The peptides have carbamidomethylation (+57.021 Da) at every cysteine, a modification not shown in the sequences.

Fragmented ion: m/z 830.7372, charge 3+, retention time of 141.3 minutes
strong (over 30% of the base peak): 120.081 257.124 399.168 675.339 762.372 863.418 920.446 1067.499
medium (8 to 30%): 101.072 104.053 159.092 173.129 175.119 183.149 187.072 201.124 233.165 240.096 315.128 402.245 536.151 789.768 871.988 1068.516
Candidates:
* GEQQPISSPWDVVFGTSGSEVQR: fairly high, 90%
PTMs: none
Formula: C108H164N30O38
Precursor mass error: +3.0 ppm
Bonds covered: 9 of 22
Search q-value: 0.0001
Protein match: NHL repeat-containing protein 2 (NHLRC2, Q8NBF2)
Position in protein: 330-352
Taxon: Homo sapiens
Order taken from the database: G1-E2, Q4-V13, G18-E20, V21-Q22
Marked peaks:
  120.08 imm. F
  920.45 y9
  1067.50 y10
  762.37 y7
  675.34 y6
  399.17 internal PWD
  863.42 y8
  257.12 internal QQ
  315.13 b3
  173.13 internal IS-28
  175.12 y1
  101.07 imm. Q
  159.09 imm. W
  402.25 y3
  187.07 b2
  201.12 internal IS

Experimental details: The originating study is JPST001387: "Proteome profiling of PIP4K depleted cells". Species: Homo sapiens. Protease for the digest: trypsin. For these measurements the instrument was Q Exactive.